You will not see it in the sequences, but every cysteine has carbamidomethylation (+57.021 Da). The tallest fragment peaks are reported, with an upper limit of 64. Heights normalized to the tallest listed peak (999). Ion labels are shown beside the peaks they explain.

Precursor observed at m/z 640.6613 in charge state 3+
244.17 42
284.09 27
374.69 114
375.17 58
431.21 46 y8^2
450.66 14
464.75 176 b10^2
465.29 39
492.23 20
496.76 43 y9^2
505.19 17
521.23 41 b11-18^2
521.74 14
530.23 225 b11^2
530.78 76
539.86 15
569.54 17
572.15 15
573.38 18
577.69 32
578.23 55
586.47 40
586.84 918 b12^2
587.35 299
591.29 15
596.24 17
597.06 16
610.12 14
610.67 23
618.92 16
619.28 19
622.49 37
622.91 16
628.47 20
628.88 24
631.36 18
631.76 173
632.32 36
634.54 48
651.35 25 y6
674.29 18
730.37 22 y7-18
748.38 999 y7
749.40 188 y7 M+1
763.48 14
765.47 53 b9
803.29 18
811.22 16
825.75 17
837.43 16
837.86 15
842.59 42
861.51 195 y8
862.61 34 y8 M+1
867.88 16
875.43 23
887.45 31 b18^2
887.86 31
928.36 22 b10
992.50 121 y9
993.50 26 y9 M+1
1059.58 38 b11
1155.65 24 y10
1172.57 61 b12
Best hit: TGRPAGPGAYMLPNGSFVK (firm)
Molecular formula: C86H134N24O24S; Mass error: -5.3 ppm; Intensity explained: 67%; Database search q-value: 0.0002

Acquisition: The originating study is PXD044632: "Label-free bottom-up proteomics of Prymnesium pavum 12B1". Sample: Prymnesium parvum. The sample: strain: 12B1; material: lyophilized cell pellet; extract: tryptic peptides (urea/SDS lysate). Peptides were produced with trypsin as the protease. Fragment spectra were generated by CID and measured on Orbitrap Fusion. The fragment scans are low resolution (about ±0.5 m/z).